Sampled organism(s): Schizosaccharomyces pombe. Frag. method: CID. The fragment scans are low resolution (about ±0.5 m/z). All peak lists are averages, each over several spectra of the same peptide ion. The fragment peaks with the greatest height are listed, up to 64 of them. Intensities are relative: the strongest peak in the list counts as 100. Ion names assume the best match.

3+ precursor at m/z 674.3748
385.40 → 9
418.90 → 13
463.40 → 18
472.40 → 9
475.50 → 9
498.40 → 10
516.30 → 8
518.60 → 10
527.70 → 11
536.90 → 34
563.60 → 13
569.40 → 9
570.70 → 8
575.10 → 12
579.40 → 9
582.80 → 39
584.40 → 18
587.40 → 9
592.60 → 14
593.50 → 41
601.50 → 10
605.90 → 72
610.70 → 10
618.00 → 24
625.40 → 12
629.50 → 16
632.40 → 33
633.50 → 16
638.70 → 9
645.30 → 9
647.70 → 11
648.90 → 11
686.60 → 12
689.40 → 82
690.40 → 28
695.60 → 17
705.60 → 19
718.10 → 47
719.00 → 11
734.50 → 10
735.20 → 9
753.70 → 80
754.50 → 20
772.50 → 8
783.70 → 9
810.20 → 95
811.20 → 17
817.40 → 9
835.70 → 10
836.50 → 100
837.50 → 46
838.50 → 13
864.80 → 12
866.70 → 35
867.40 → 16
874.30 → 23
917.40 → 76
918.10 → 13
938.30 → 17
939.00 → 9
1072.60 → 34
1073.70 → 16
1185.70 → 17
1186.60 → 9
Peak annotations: 632.40: y5, 689.40: y6 +G, 836.50: y7 +F, 418.90: y7++, 475.50: y8++ +L, 618.00: y10++ +RE, 718.10: y12++ +LS, 753.70: y13++ +A, 810.20: y14++ +L, 866.70: y15++ +I, 917.40: y16++ +T, 516.30: b5, 587.40: b6 +A, 472.40: b9++ +LSR, 1072.60: b10 +E, 536.90: b10++, 1185.70: b11 +L, 593.50: b11++, 695.60: b13++ +FG, 864.80: b16++ +PQL, 938.30: b17++ +M(+15.99), 569.40: b6-H2O, 584.40: b11-H2O++, 686.60: b13-H2O++, 633.50: y5 isotope, 690.40: y6 isotope, 837.50: y7 isotope, 1073.70: b10 isotope, 1186.60: b11 isotope
Leading candidate: TSTILALSRELFGPQLM(+15.99)K
Posterior probability: 0.99
Modifications: oxidation on M17
Molecular formula: C90H153N23O27S
Calculated mass: 2020.1027 Da
Intensity explained: 65%
From protein: Replication factor C subunit 2 (rfc2, Q09843)
Species: Schizosaccharomyces pombe
Order not shown by the fragments: T1-S2, L7-S8, P14-L16